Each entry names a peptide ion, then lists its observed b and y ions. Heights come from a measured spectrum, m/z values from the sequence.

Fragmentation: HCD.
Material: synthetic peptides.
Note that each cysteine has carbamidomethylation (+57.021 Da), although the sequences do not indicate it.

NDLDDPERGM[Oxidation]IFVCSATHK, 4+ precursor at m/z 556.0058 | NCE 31
147.113[17] = y1
230.077[43] = b2
284.172[16] = y2
343.161[20] = b3
352.163[26] = y6 2+
385.219[10] = y3
401.697[13] = y7 2+
456.257[10] = y4
475.232[11] = y8 2+
543.289[48] = y5
550.269[41] = y14 3+
580.238[19] = b10 2+
588.612[3] = y15 3+
626.954[14] = y16 3+
664.649[7] = y17 3+
703.319[100] = y6
711.853[3] = y12 2+
802.388[65] = y7
824.900[59] = y14 2+
882.414[14] = y15 2+
939.927[13] = y16 2+
949.456[17] = y8
1159.468[7] = b10

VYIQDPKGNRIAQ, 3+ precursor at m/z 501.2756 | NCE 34
147.076[17] = y1
218.114[5] = y2
263.139[28] = b2
331.198[1] = y3
376.223[2] = b3
393.733[13] = y7 2+
442.259[100] = y8 2+
487.299[2] = y4
499.773[7] = y9 2+
563.802[16] = y10 2+
601.342[4] = y5
619.309[1] = b5
620.344[45] = y11 2+
658.363[46] = y6
701.875[35] = y12 2+
786.458[13] = y7
883.511[58] = y8
998.538[15] = y9
1126.596[6] = y10

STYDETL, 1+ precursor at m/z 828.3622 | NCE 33
132.102[22] = y1
189.087[100] = b2
233.150[70] = y2
352.150[11] = b3
467.177[69] = b4
596.220[13] = b5
697.268[10] = b6

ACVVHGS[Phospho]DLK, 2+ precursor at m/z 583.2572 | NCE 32
147.113[68] = y1
232.075[100] = b2
260.197[97] = y2
331.143[66] = b3
368.655[9] = y6 2+
375.224[7] = y3
430.212[6] = b4
467.723[9] = y8 2+
567.271[26] = b5
624.292[6] = b6
736.303[23] = y6
835.371[15] = y7
906.318[12] = b8
934.439[9] = y8

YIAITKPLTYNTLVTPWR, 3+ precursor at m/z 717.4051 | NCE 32
175.119[9] = y1
229.629[3] = y3 2+
277.155[82] = b2
348.192[48] = b3
361.198[2] = y2
458.251[38] = y3
461.276[5] = b4
559.299[63] = y4
562.324[4] = b5
658.367[100] = y5
682.372[2] = y11 2+
730.898[15] = y12 2+
771.451[41] = y6
794.946[14] = y13 2+
845.470[7] = y14 2+
872.499[26] = y7
900.555[2] = b8
902.012[3] = y15 2+
937.530[29] = y16 2+
986.542[23] = y8
988.548[3] = b17 2+
1001.603[5] = b9
1149.605[10] = y9
1164.666[2] = b10
1250.653[14] = y10
1278.709[2] = b11
1363.737[6] = y11
1379.757[2] = b12
1460.790[79] = y12
1588.885[1] = y13
1689.932[2] = y14

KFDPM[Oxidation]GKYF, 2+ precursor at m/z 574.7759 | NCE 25
166.086[10] = y1
276.171[11] = b2
329.150[51] = y2
379.681[3] = y6 2+
391.198[94] = b3
410.705[6] = b7 2+
437.194[2] = y7 2+
457.245[2] = y3
492.236[97] = b8 2+
514.266[8] = y4
635.286[10] = b5
661.301[2] = y5
692.307[9] = b6
758.354[100] = y6
820.402[52] = b7
873.381[23] = y7
983.466[4] = b8
1020.450[32] = y8

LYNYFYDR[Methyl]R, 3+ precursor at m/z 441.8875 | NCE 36
173.121[99] = y2 2+
175.119[66] = y1
230.635[9] = y3 2+
277.155[12] = b2
312.167[14] = y4 2+
345.236[45] = y2
385.701[25] = y5 2+
460.263[5] = y3
467.233[56] = y6 2+
524.254[100] = y7 2+
605.786[73] = y8 2+
623.326[3] = y4
770.394[3] = y5